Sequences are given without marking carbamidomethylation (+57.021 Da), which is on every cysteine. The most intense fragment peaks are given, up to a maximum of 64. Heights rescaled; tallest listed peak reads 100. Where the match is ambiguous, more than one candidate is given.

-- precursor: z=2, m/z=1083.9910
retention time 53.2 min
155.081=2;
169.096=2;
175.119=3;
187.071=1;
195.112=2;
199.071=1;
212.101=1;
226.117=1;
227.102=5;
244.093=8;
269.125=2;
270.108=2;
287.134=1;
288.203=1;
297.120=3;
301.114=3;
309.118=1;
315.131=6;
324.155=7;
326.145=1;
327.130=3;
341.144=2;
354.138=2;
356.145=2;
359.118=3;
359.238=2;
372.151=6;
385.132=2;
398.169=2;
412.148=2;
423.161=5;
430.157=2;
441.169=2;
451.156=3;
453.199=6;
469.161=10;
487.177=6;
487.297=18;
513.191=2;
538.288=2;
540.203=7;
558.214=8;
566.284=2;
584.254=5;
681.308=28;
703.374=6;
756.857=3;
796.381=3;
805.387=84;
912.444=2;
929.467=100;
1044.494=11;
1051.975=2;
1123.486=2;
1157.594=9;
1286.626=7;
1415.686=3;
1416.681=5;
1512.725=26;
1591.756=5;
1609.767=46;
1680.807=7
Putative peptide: GAGDADAPPEELDPETDQALR 99%
Explained intensity: 88%
Species: Phaeocystis antarctica
Measured neutral mass: 2165.967 Da
Peak annotations: internal-AP = 169.096; y1 = 175.119; internal-DA = 187.071; internal-PP = 195.112; internal-PE = 227.102; internal-DQ = 244.093; y2 = 288.203; b4 = 301.114; internal-DQA = 315.131; internal-PPE = 324.155; b5-18 = 354.138; internal-PEE = 356.145; internal-GDAD = 359.118; y3 = 359.238; b5 = 372.151; internal-PPEE = 453.199; b6-18 = 469.161; b6 = 487.177; y4 = 487.297; b7-18 = 540.203; b7 = 558.214; internal-PPEEL = 566.284; internal-PEELD = 584.254; internal-PPEELD = 681.308; y6 = 703.374; y13^2 = 756.857; y14-18^2 = 796.381; y14^2 = 805.387; y8-17 = 912.444; y8 = 929.467; y9 = 1044.494; b12 = 1123.486; y11 = 1286.626; y13 = 1512.725; y14-18 = 1591.756; y14 = 1609.767; y15 = 1680.807

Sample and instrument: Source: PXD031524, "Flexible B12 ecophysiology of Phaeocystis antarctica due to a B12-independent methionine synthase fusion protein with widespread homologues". Sample organism: Phaeocystis antarctica. The protease used was trypsin. Measured on Q Exactive.